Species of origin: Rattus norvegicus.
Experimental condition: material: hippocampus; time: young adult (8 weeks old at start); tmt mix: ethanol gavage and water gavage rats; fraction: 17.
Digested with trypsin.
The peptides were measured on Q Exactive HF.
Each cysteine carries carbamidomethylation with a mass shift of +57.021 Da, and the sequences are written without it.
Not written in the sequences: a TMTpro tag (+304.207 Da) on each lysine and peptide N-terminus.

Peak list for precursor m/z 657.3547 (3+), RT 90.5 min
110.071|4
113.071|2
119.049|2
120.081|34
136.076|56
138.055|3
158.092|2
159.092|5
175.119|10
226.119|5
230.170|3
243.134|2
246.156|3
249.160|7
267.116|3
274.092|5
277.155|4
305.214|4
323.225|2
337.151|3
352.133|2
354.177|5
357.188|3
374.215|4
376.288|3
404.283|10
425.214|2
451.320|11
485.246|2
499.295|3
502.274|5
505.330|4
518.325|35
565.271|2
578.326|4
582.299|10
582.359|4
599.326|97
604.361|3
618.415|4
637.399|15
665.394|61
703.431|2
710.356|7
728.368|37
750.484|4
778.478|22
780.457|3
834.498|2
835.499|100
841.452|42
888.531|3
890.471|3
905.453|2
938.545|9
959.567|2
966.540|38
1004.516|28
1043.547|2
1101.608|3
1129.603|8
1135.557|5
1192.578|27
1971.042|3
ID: VNFLGMYLEPQQAR, 99%
Chemical formula: C83[13C]7H141N21[15N]2O24S
Monoisotopic mass: 1969.0416 Da
Precursor error: +0.3 ppm
Matched intensity: 89%
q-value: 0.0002
Protein's organism: Rattus norvegicus
Order taken from the database: none
Interpreted peaks: {"F immonium": 120.08, "Y immonium": 136.08, "y(1)-NH3": 158.09, "y(1)": 175.12, "internal PQ": 226.12, "internal LE": 243.13, "y(2)": 246.16, "internal YL-CO": 249.16, "internal YL": 277.16, "whole tag": 305.21, "internal GMY": 352.13, "internal PQQ": 354.18, "y(3)-NH3": 357.19, "y(3)": 374.22, "a(1)": 376.29, "b(1)": 404.28, "internal PQQA": 425.21, "y(4)-NH3": 485.25, "y(4)": 502.27, "b(2)": 518.33, "y(5)-NH3": 582.30, "y(5)": 599.33, "a(3)": 637.40, "b(3)": 665.39, "y(6)-H2O": 710.36, "y(6)": 728.37, "a(4)": 750.48, "b(4)": 778.48, "b(5)": 835.50, "y(7)": 841.45, "a(6)": 938.55, "b(6)": 966.54, "y(8)": 1004.52, "a(7)": 1101.61, "b(7)": 1129.60, "y(9)": 1135.56, "y(10)": 1192.58}